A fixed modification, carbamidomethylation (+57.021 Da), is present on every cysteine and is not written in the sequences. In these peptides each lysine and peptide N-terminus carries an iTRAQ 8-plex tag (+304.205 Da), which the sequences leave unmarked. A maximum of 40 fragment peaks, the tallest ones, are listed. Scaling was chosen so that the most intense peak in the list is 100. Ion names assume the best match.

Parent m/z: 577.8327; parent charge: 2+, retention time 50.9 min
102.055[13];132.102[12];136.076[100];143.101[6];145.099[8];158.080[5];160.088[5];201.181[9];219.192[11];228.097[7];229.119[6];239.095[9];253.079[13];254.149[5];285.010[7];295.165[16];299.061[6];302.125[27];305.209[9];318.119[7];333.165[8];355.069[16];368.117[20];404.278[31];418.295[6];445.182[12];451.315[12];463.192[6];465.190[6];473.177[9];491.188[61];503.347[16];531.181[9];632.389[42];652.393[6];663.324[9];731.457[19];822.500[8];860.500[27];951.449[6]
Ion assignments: y1 +L at 132.102, y2 +Y at 295.165, b1 +V at 404.278, b2 +V at 503.347, b3 +E at 632.389, b4 +V at 731.457, b5 +E at 860.500, internal VE at 229.119, Imm-E at 102.055, Imm-Y at 136.076, intact tag at 305.209
ID: VVEVEYL
ID confidence: high
Mods: only the fixed ones | Mass error: -2.5 ppm | Explained intensity: 48% | Bond coverage: 6 of 6 | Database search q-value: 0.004 | Neutral mass: 1153.651 Da | Specificity: one end was not made by the enzyme

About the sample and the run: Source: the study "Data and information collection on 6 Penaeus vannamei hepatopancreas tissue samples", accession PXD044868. The sample originates from Penaeus vannamei. Conditions of this sample: material: hepatopancreas; treatment: white spot syndrome virus infection; time: 12 h post infection. Proteolysis was carried out with trypsin. Spectra from Q Exactive HF.